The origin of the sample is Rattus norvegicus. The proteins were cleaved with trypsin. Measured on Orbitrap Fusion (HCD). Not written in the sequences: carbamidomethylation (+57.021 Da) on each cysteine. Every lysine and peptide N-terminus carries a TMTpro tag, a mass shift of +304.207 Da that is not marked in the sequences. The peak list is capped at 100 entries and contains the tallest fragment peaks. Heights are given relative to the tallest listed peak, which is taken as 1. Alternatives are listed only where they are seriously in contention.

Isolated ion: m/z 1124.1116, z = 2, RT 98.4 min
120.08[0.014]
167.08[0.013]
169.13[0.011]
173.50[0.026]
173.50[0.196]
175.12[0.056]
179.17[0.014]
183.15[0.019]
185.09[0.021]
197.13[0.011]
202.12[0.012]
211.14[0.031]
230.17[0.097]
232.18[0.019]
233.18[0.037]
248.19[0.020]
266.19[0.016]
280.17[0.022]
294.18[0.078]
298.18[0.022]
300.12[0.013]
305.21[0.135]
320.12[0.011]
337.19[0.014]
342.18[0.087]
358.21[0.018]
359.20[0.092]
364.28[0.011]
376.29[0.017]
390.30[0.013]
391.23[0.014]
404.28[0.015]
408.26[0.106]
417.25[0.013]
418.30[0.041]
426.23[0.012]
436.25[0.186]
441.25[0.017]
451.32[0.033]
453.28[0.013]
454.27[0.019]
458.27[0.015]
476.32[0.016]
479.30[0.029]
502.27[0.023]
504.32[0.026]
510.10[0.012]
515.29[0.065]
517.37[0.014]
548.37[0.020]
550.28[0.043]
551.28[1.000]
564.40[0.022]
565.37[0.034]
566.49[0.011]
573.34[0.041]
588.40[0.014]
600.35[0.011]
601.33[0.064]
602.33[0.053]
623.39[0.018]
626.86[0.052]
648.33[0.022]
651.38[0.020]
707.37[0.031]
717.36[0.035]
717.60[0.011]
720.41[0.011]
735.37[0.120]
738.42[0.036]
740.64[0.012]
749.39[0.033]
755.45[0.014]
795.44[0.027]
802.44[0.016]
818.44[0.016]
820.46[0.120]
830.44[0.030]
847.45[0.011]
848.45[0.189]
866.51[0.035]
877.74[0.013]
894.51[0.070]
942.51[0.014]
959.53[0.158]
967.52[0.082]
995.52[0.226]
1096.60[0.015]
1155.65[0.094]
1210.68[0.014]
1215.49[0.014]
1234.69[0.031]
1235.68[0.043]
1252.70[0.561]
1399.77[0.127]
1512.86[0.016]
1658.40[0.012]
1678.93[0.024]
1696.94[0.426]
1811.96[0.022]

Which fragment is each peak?
b2 at 551.28, y12 at 1252.70, y16 at 1696.94, b6 at 995.52, b5 at 848.45, b1 at 436.25, y9 at 959.53, whole tag at 305.21, y13 at 1399.77, a5 at 820.46, b4 at 735.37, a1 at 408.26, y11 at 1155.65, y3 at 359.20, y3-17 at 342.18, a6 at 967.52, int PPV at 294.18, y5 at 515.29, int PLFSGV at 601.33, y1 at 175.12, y6 at 602.33, y12^2 at 626.86, y12-17 at 1235.68, b4-18 at 717.36, y7 at 749.39, a4 at 707.37, int PL at 211.14, y12-18 at 1234.69, b5-18 at 830.44, int PPVPL at 504.32, y16-18 at 1678.93, int PLFSG at 502.27, y17 at 1811.96, int PSL at 298.18, b3 at 648.33, int PSL-18 at 280.17, int PS at 185.09, int PPVPLF at 651.38, int PL-28 at 183.15, int LFP at 358.21, y4-17 at 441.25, y14 at 1512.86, y4 at 458.27, immonium F at 120.08, y9-17 at 942.51, int PPVP at 391.23, int DPS at 300.12, int PS-18 at 167.08, int PV at 197.13, int PV-28 at 169.13

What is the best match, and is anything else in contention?
1. MDPSLFPPVPLFSGVPSR - 99%

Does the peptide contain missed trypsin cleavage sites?
Missed sites: 0.

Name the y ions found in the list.
y1, y3, y4, y5, y6, y7, y9, y11, y12, y13, y14, y16 and y17.

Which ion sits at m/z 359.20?
Peak at m/z 359.20, assigned y3: the last 3 residues (PSR), charge 1+.

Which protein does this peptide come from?
Mannosyl-oligosaccharide glucosidase (Mogs, O88941), residues 421 to 438.